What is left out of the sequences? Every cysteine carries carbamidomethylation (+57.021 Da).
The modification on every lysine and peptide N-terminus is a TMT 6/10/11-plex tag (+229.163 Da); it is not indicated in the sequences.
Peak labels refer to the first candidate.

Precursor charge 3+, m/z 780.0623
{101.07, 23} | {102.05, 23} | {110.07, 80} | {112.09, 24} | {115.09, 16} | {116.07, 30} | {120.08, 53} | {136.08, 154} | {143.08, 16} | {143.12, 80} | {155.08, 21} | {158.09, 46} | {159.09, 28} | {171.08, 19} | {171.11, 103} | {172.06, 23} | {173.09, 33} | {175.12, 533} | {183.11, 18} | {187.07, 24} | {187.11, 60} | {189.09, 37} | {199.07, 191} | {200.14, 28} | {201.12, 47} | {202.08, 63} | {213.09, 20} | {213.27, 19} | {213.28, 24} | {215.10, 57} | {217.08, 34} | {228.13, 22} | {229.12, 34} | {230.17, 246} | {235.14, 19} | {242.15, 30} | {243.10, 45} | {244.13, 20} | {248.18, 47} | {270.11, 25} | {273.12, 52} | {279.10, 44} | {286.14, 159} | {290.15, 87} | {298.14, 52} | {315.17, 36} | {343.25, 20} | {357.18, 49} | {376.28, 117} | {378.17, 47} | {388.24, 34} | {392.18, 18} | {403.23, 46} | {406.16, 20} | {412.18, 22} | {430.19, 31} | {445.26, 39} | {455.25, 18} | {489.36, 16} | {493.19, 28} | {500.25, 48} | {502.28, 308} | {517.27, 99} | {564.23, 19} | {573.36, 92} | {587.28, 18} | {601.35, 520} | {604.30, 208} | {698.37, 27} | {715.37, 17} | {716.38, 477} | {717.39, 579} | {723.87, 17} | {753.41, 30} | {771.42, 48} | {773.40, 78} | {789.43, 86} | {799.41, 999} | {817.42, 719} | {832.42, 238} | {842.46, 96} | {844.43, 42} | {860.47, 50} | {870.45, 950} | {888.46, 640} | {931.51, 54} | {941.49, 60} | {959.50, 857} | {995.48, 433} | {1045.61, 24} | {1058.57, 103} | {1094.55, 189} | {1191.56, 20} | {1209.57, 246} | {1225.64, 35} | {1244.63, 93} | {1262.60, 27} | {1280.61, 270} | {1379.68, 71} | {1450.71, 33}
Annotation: 175.12: y1 +R, 290.15: y2 +D, 403.23: y3 +I, 517.27: y4 +N, 604.30: y5 +S, 717.39: y6 +I, 832.42: y7 +D, 995.48: y8 +Y, 1094.55: y9 +V, 1209.57: y10 +D, 1280.61: y11 +A, 1379.68: y12 +V, 1450.71: y13 +A, 388.24: b2 +GT, 445.26: b3 +G, 502.28: b4 +G, 601.35: b5 +V, 716.38: b6 +D, 817.42: b7 +T, 888.46: b8 +A, 959.50: b9 +A, 1058.57: b10 +V, 1244.63: b12 +AD, 158.09: y1-NH3, 273.12: y2-NH3, 500.25: y4-NH3, 587.28: y5-NH3, 1191.56: y10-H2O, 1262.60: y11-H2O, 698.37: b6-H2O, 799.41: b7-H2O, 870.45: b8-H2O, 941.49: b9-H2O, 573.36: a5, 789.43: a7, 860.47: a8, 931.51: a9, 115.09: int AA-CO, 143.08: int AA, 143.12: int AV-CO, 155.08: int TA-H2O, 171.11: int AV, 173.09: int TA, 183.11: int IS-H2O, 187.07: int AD, 187.11: int VD-CO, 189.09: int DT-CO, 199.07: int DT-H2O, 200.14: int NI-CO, 201.12: int IS, 202.08: int SN, 215.10: int VD, 217.08: int DT, 228.13: int NI, 229.12: int DI, 242.15: int AAV, 244.13: int TAA, 279.10: int YD, 286.14: int VAD, 315.17: int ISN, 357.18: int AVAD, 378.17: int DVY, 392.18: int YDI, 430.19: int DISN, 493.19: int DVYD, 112.09: immonium R-NH3, 136.08: immonium Y, 230.17: tag ion
Match: GTGGVDTAAVADVYDISNIDR
How sure: confident
PTMs: only the fixed ones; Elemental formula: C96[13C]4H161N26[15N]O37; Monoisotopic mass: 2337.1651 Da; Share of listed intensity explained: 91%; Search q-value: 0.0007; From protein: Creatine kinase S-type, mitochondrial (CKMT2, P17540); Location: 355-375; Order taken from the database: G1-T2

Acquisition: Sample organism: Homo sapiens. Experimental condition: material: esophageal biopsy; multiplexed: Barrett's esophagus, paired adjacent normal and non-Barrett's control biopsies. Protein cleavage by trypsin. The spectra were recorded on Q Exactive HF-X. Fragments with a clear isotope pattern were recalculated as singly charged ions.